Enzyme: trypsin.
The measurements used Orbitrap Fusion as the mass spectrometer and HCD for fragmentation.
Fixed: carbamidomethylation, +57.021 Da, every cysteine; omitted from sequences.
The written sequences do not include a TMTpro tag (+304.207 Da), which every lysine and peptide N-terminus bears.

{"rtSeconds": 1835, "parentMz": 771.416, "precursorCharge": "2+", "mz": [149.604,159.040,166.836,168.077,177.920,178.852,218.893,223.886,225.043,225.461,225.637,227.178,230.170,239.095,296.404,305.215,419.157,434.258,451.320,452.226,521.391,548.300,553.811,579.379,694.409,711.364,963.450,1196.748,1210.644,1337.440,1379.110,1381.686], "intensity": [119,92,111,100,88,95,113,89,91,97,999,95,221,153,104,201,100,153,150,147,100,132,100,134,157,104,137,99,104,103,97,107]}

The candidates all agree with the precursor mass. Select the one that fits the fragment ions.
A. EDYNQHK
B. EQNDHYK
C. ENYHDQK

(C)
The b and y ion matches total 2 for A, 2 for B and 7 for C.

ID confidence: 0.99
Ion assignments:
305.22: cleaved tag
434.26: b1
451.32: y1
548.30: b2
579.38: y2
694.41: y3
711.36: b3
963.45: b5